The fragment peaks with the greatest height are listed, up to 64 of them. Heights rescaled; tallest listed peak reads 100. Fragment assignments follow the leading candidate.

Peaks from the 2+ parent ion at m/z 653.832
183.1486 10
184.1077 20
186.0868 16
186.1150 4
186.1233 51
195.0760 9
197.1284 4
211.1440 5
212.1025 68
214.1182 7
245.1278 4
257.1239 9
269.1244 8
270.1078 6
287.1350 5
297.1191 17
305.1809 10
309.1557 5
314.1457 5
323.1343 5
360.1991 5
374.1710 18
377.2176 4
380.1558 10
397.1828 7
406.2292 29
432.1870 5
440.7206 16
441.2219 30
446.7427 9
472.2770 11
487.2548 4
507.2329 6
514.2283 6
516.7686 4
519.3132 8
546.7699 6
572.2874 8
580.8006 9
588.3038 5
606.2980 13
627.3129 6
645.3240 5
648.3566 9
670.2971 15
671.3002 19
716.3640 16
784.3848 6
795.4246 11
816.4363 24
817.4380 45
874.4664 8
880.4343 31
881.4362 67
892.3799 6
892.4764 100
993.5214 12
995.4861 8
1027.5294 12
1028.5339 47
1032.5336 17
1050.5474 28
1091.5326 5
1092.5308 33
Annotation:
y3 +GTK	305.18
y4 +T	406.23
y5 +I	519.31
y6 +E	648.36
y7 +F	795.42
y8 +P	892.48
y8++	446.74
y9 +T	993.52
y10 +G	1050.55
b3 +AGQ	257.12
b4 +G	314.15
y8-H2O	874.47
y10-H2O	1032.53
y10-H2O++	516.77
y11-H2O++	580.80
b4-NH3	297.12
b5-H2O	397.18
precursor-NH3++	645.32
int. QGT-H2O	269.12
int. QGT	287.14
int. PFE	374.17
int. PFEI	487.25
int. PFEIT	588.30
Matches:
1. AGQGTPFEITGTK, 90%
Molecular formula: C57H91N15O20; Calculated mass: 1305.6565 Da; Matched intensity: 33%; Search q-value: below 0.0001; From protein: Protein BatD (CT0061, Q8KGA7); Position in protein: 72-84; Observed mass: 1305.649 Da
Likely interfering peptide: NVPNPIYM(+15.99)QGR, charge 2, m/z 652.82; its peaks: b2 214.12, y3 360.20, y4 507.23, y5 670.30, y7 880.43, y9 1091.53

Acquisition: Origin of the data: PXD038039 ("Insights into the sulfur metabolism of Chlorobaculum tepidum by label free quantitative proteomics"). The sample was taken from Chlorobaculum tepidum TLS. The sample: material: whole cell lysate; time: 40 hours post incubation. Protease for the digest: trypsin. Fragmentation method: HCD.